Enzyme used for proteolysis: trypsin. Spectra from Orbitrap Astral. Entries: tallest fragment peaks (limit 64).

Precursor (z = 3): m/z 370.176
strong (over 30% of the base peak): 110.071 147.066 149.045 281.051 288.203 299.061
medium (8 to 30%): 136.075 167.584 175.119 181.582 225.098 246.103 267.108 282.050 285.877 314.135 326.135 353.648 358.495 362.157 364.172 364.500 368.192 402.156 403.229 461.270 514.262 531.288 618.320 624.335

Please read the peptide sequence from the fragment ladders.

The neutral mass of the precursor (m/z 370.176, 3+) is 1107.506 Da.

y ladder, read from the C-terminal end, beginning with water plus a proton (19.018):
y1 175.119: +156.101 = R
y2 288.203: +113.084 = L/I
y3 403.229: +115.026 = D
y4 531.288: +128.059 = Q
y5 618.320: +87.032 = S
Difference between MH+ and the last y ion: 490.19 = a gap, left open

b ladder, read from the N-terminal end, beginning with a proton (1.007):
b2 225.098: +224.091 = a gap that fits H + S (order open)
b3 362.157: +137.059 = H

Given the precursor mass, the b ion at 362.157 and the y ion at 618.320 break bonds that are 129.04 apart: E

These steps get as far as {224.091}HESQDLR, leaving the gaps open. Leu and Ile weigh the same, so both are written L.

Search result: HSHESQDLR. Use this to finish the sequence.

- HS: calculated 224.091, observed 224.091
Calculated mass 1107.506 Da; observed 1107.506 Da.

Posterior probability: 99%
Marked peaks: H immonium at 110.07, y1 at 175.12, b3^2+ at 181.58, b2 at 225.10, b4^2+ at 246.10, HE internal at 267.11, y2 at 288.20, b6^2+ at 353.65, b3 at 362.16, parent-18^3+ at 364.17, parent-17^3+ at 364.50, b7-18^2+ at 402.16, y3 at 403.23, y4-17 at 514.26, y4 at 531.29, y5 at 618.32